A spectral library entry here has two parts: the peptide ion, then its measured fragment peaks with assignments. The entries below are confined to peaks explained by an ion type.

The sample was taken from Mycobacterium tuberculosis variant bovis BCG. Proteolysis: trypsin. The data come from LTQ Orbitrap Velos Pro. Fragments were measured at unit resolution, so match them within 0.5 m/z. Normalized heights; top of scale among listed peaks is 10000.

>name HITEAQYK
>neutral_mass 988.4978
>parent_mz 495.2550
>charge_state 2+
m/z | Height | Ion
739.37 | 10000 | y6
486.44 | 3865 | parent-H2O(2+)
251.14 | 3291 | b2
740.36 | 3057 | y6 M+1
223.11 | 2839 | a2
852.45 | 2146 | y7
680.35 | 922 | b6
509.25 | 801 | y4
853.46 | 758 | y7 M+1
310.24 | 549 | y2
638.32 | 518 | y5
843.38 | 512 | b7
481.27 | 360 | b4
681.32 | 265 | b6 M+1
721.33 | 247 | y6-H2O
552.40 | 229 | b5
844.43 | 225 | b7 M+1
639.36 | 155 | y5 M+1
510.31 | 154 | y4 M+1
662.37 | 111 | b6-H2O
722.48 | 100 | y6-H2O M+1
$$$$
Posterior probability: 99%

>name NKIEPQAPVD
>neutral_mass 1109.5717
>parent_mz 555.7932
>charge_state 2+
m/z | Height | Ion
626.26 | 10000 | y6
485.26 | 8789 | b4
781.34 | 4182 | b7
330.14 | 2472 | y3
489.27 | 1588 | b9(2+)
627.27 | 1228 | y6 M+1
467.19 | 1108 | b4-H2O
868.40 | 1046 | y8
755.26 | 1007 | y7
486.26 | 955 | b4 M+1
401.16 | 831 | y4
356.19 | 720 | b3
782.32 | 686 | b7 M+1
243.08 | 465 | b2
226.11 | 264 | b2-NH3
$$$$
Posterior probability: 99%